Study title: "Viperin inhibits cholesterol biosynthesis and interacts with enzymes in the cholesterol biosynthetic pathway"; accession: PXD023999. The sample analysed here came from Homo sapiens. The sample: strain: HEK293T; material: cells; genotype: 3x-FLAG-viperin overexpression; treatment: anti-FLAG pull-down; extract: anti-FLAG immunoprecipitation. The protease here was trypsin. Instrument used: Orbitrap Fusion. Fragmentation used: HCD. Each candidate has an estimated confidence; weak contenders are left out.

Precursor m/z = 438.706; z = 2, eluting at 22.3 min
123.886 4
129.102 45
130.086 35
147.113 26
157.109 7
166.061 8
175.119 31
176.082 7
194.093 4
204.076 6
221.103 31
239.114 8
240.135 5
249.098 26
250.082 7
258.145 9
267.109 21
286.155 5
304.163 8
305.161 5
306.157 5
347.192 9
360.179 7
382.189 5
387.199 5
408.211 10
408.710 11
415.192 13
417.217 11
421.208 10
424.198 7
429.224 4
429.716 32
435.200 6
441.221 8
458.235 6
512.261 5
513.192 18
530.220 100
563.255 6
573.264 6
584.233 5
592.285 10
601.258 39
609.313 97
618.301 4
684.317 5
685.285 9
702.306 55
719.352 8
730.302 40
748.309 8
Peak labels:
147.113: y1+
347.192: y3+
286.155: b2+
415.192: b3+
530.220: b4+
601.258: b5+
730.302: b6+
129.102: y1-H2O+
130.086: y1-NH3+
258.145: y2-H2O+
513.192: b4-NH3+
584.233: b5-NH3+
387.199: a3+
573.264: a5+
702.306: a6+
Ranking:
* REEDAEK 0.99
Modified residues: none; Molecular formula: C34H57N11O16; Bonds covered: 5 of 6; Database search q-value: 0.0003; Source protein: Splicing factor U2AF 35 kDa subunit (U2AF1, Q01081); Protein's organism: Homo sapiens; Neutral mass: 875.397 Da
Likely co-fragmented peptide: EHPAHER/2 at m/z 438.21, with y1+ 175.119, b2+ 267.109, y2+ 304.163, b4+ 435.200, y3+ 441.221, y4+ 512.261, y5+ 609.313